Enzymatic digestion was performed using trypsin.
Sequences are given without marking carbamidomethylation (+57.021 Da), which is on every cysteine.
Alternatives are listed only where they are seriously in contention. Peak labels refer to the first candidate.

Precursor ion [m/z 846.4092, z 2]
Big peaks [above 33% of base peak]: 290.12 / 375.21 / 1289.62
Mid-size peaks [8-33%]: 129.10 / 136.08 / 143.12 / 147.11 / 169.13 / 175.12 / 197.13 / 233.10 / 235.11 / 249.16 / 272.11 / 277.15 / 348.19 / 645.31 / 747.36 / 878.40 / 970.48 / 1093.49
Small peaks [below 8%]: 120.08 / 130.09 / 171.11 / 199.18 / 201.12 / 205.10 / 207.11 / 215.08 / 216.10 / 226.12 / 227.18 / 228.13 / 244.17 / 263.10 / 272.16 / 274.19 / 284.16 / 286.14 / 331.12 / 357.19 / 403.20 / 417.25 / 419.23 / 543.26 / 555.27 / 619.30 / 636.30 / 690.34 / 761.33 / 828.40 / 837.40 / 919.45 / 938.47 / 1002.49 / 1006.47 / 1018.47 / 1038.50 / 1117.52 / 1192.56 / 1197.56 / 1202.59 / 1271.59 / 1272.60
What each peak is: y1 175.12; y3 417.25; y5 619.30; y6 690.34; y7 747.36; y8 878.40; y9 1006.47; y10 1093.49; y11 1192.56; y12 1289.62; y12++ 645.31; b2 233.10; b3 290.12; b4 403.20; y12-NH3 1272.60; y12-H2O++ 636.30; b2-H2O 215.08; b3-H2O 272.11; a2 205.10; a4 375.21; precursor-H2O++ 837.40; int GI-CO 143.12; int PV-CO 169.13; int GI 171.11; int PV 197.13; int SQ 216.10; int TGI 272.16; int GASD 331.12; int PVSQM 543.26
Rank 1: MTGIPVSQMGASDIER
Conf.: 0.99
Other candidates: none found
Mods: none
Formula: C69H118N20O25S2
Monoisotopic mass: 1690.8018 Da
Mass error: +1.2 ppm
Explained intensity: 64%
Cleavages seen: 12 of 15
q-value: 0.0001